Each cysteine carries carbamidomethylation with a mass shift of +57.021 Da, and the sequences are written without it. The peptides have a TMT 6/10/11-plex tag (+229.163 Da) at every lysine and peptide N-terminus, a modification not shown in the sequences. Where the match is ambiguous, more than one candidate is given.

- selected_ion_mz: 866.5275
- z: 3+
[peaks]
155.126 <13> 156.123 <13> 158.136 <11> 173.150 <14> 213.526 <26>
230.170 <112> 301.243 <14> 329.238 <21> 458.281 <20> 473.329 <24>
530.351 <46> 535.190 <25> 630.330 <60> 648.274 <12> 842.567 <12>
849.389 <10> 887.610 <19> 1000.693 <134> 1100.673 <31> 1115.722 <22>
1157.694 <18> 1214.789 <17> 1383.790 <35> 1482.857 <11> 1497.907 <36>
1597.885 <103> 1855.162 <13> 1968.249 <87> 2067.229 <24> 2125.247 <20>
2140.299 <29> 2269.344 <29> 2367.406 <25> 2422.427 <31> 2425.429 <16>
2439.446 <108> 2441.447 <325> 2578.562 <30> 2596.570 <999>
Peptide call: VEGDLKGPEVDIKGPK (0.50); or VEGDLKGPEVDLKGPK (0.50)
The sequence fits with Ile and with Leu.
Neutral mass: 2596.561 Da
Assigned peaks under the best match: y2 (473.329) | y3 (530.351) | y4 (887.610) | y5 (1000.693) | y6 (1115.722) | y7 (1214.789) | y10 (1497.907) | y11 (1855.162) | y12 (1968.249) | y14 (2140.299) | y15 (2269.344) | b1 (329.238) | b2 (458.281) | b4 (630.330) | b6 (1100.673) | b7 (1157.694) | b9 (1383.790) | b10 (1482.857) | b11 (1597.885) | b14 (2125.247) | a1 (301.243) | whole tag (230.170)

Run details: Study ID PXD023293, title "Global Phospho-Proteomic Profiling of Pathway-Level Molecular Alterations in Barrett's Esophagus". The sample comes from Homo sapiens. The protease used was trypsin. Mass spectrometer: Q Exactive HF-X. Where isotope peaks gave a fragment's charge, it was converted to its singly charged m/z.